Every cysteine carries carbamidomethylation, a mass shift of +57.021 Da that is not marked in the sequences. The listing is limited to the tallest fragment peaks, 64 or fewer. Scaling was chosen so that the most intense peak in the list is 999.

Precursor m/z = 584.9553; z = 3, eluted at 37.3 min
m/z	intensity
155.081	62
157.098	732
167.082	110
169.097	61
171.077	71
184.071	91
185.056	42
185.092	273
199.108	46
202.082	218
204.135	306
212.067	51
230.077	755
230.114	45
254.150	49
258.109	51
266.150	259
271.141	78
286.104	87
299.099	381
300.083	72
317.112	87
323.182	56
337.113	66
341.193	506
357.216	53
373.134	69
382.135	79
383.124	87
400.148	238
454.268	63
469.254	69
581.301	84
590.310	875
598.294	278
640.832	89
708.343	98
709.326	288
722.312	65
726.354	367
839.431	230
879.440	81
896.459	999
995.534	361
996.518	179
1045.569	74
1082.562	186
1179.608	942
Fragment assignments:
mz,ion
204.14,y2+ +GK
341.19,y3+ +H
469.25,y4+ +Q
598.29,y5+ +E
726.35,y6+ +Q
839.43,y7+ +I
896.46,y8+ +G
995.53,y9+ +V
1082.56,y10+ +S
1179.61,y11+ +P
590.31,y11++
640.83,y12++ +T
157.10,b2+ +GV
271.14,b3+ +N
323.18,y3-H2O+
708.34,y6-H2O+
709.33,y6-NH3+
879.44,y8-NH3+
581.30,y11-H2O++
167.08,internal-PS-H2O
185.09,internal-PS
199.11,internal-TP
202.08,internal-ND-CO
230.08,internal-ND
230.11,internal-QE-CO
258.11,internal-QE
299.10,internal-NDS-H2O
317.11,internal-NDS
357.22,internal-SVGI
454.27,internal-PSVGI
Peptide matches:
* GVNDSTPSVGIQEQHGK, 0.99
PTMs: none
Error: +0.1 ppm
Intensity explained: 84%
Cleavages seen: 13 of 16
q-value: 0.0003
From protein: ATPase dynein-related AAA domain-containing protein (THAPSDRAFT_3078, B8BWR3)
Residues whose order the peaks leave open: G1-V2, D4-S5, G16-K17

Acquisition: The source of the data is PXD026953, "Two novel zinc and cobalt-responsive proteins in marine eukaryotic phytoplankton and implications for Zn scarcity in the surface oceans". Conditions of this sample: organism: Thalassiosira pseudonana; strain: CCMP1335; material: whole cells; treatment: cobalt added (no zinc); time: log phase; medium: EDTA-buffered trace metal seawater medium. The proteins had been digested by trypsin. The instrument used was Q Exactive.